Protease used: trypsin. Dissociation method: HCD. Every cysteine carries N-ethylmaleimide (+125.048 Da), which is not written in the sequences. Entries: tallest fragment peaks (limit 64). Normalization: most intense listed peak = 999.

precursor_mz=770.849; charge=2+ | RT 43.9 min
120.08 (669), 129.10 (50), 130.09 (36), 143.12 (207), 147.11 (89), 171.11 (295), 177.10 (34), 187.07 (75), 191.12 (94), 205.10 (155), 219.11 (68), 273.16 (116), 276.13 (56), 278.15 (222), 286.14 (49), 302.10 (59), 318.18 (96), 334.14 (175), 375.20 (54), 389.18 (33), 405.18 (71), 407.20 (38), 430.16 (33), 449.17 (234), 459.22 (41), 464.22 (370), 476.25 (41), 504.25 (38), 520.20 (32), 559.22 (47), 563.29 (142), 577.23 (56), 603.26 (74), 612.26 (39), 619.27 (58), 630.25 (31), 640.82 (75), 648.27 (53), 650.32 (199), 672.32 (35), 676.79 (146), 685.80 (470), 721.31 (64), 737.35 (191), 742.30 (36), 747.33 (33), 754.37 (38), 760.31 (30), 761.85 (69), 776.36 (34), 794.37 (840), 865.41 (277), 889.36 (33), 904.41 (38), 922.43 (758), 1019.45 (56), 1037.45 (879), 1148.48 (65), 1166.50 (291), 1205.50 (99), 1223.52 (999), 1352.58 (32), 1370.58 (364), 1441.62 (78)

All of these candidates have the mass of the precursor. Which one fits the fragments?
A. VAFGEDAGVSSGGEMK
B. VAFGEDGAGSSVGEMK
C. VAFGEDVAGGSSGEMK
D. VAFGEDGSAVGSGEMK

Answer: B

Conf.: 0.99
What each peak is:
120.08 → immonium F
129.10 → y1-18
130.09 → y1-17
143.12 → a2
147.11 → y1
171.11 → b2
177.10 → internal FG-28
187.07 → internal GE
191.12 → internal AF-28
205.10 → internal FG
219.11 → internal AF
276.13 → internal AFG
278.15 → y2
286.14 → internal VGE
302.10 → internal GED
318.18 → b3
334.14 → internal FGE
375.20 → b4
389.18 → y3-18
405.18 → internal AFGE
407.20 → y3
449.17 → internal FGED
464.22 → y4
476.25 → a5
504.25 → b5
563.29 → y5
603.26 → y13-18^2+
612.26 → y13^2+
619.27 → b6
650.32 → y6
676.79 → y14-18^2+
685.80 → y14^2+
721.31 → y15^2+
737.35 → y7
747.33 → b8
761.85 → precursor-18^2+
776.36 → y8-18
794.37 → y8
865.41 → y9
904.41 → y10-18
922.43 → y10
1019.45 → y11-18
1037.45 → y11
1148.48 → y12-18
1166.50 → y12
1205.50 → y13-18
1223.52 → y13
1352.58 → y14-18
1370.58 → y14
1441.62 → y15